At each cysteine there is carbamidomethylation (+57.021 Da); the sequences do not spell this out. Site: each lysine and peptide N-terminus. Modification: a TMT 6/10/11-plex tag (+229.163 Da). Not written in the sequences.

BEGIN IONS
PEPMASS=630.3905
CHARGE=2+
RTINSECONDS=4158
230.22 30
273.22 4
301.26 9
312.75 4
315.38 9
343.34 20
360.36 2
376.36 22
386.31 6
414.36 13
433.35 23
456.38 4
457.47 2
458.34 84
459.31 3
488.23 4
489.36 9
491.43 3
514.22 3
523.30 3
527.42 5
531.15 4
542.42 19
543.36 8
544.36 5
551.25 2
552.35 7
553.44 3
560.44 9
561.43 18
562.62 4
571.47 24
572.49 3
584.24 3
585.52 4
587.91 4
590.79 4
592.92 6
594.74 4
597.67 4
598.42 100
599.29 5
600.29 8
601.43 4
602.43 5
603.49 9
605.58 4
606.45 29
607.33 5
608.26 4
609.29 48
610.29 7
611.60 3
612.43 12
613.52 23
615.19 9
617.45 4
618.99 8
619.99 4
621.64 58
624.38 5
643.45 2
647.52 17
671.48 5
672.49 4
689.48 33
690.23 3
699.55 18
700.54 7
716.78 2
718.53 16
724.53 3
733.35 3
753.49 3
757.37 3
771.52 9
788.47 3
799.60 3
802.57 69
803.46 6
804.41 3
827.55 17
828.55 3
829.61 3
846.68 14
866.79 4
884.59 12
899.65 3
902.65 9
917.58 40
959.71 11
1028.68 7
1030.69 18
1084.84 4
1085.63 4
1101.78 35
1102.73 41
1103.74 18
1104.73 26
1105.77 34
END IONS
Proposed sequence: LDLGAQGK (prob. 98%)
Modified residues: only the fixed ones
Formula: C50[13C]8H100N12[15N]2O16
Theoretical neutral mass: 1258.7651 Da
Mass error: +1.1 ppm
Share of listed intensity explained: 37%
Bond coverage: 6 of 7
Taxon: Homo sapiens
Precursor neutral mass: 1258.766 Da
Fragment ions: y1 376.36; y2 433.35; y3 561.43; y5 689.48; y6 802.57; y7 917.58; b1 343.34; b2 458.34; b3 571.47; b5 699.55; b6 827.55; b7 884.59; y7-H2O 899.65; a1 315.38; a6 799.60; prec-H2O++ 621.64; y3 iso1 562.62; b3 iso1 572.49; b5 iso1 700.54; y6 iso1 803.46; b6 iso1 828.55

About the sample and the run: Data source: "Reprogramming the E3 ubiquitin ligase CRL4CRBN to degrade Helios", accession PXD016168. Sampled organism(s): Homo sapiens. Recorded for this sample: run type: fraction series; strain: Jurkat; material: cells; health: T-cell acute lymphoblastic leukemia cell line; time: 4 hours; tmt channels: vehicle (DMSO) x3, ALV1 1 µM, ALV2 1 µM; fraction: 19. The protein sample was treated with trypsin for digestion. Instrument: Orbitrap Fusion Lumos, CID. Fragment tolerance: 0.5 m/z.